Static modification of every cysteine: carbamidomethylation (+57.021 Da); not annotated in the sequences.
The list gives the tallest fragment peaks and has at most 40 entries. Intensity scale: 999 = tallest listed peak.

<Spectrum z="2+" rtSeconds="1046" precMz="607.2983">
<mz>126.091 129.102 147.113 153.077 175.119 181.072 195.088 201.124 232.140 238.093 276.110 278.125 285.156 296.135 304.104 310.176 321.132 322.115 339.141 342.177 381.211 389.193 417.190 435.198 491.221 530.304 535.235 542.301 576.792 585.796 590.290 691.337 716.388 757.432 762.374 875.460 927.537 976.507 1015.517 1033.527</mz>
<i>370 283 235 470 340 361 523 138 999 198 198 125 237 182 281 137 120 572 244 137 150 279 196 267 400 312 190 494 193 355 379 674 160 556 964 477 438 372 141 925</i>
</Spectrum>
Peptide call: [Carbamyl]-HGTLATVGSDGR [99%]
Chemical formula: C48H80N18O19; Calculated monoisotopic mass: 1212.5847 Da; Protein's organism: Homo sapiens; Residues the ladder does not order: G8-D10
Assigned peaks: 153.077: a1 | 175.119: y1 | 181.072: b1 | 201.124: TV internal | 232.140: y2 | 238.093: b2 | 321.132: b3-H2O | 339.141: b3 | 491.221: y5 | 590.290: y6 | 691.337: y7 | 762.374: y8 | 875.460: y9 | 976.507: y10 | 1015.517: y11-H2O | 1033.527: y11

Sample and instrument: The sample material stems from Homo sapiens. Sample details: clinical group: histologically normal; time: adult; material: monocytes; extract: basic reversed-phase peptide fractionation; method: basic reversed-phase fractionation, LTQ Orbitrap Elite; fraction: 25. MS2 fragmentation method: HCD.